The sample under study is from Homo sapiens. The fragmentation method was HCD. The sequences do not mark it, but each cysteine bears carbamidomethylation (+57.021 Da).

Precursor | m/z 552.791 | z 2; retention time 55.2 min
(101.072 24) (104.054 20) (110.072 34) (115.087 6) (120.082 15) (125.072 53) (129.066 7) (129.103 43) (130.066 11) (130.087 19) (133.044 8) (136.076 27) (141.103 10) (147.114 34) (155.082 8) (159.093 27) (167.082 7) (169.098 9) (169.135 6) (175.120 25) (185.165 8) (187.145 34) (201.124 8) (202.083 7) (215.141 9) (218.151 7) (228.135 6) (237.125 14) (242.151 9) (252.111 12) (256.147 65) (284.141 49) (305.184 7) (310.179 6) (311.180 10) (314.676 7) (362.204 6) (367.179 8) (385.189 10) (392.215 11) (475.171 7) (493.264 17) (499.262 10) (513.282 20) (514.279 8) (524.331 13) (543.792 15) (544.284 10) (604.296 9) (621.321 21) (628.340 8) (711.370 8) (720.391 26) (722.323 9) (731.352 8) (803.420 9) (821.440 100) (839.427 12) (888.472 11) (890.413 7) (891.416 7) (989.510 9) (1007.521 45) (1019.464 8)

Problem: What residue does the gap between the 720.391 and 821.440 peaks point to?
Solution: The difference is 101.049, which corresponds to threonine (T), residue mass 101.048.

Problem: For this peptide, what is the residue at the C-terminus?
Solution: It is lysine (K).

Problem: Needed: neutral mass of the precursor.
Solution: It is 1103.567 Da, since (m/z − 1.00728) × 2 gives that value.

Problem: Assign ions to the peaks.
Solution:
m/z 101.072: imm(Q)
m/z 129.103: y1-H2O
m/z 130.087: y1-NH3
m/z 147.114: y1
m/z 159.093: imm(W)
m/z 201.124: y2-NH3
m/z 218.151: y2
m/z 228.135: VQ internal
m/z 256.147: a2
m/z 284.141: b2
m/z 305.184: y3
m/z 367.179: b3-H2O
m/z 385.189: b3
m/z 392.215: y4
m/z 493.264: y5
m/z 604.296: y6-NH3
m/z 621.321: y6
m/z 720.391: y7
m/z 821.440: y8
m/z 989.510: y9-H2O
m/z 1007.521: y9

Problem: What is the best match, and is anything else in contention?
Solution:
#1 PWTVQTSSAK 99%

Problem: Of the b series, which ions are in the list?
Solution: b2 and b3.

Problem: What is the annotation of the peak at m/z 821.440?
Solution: Identity of m/z 821.440: y8 - the last 8 residues (TVQTSSAK), charge 1+.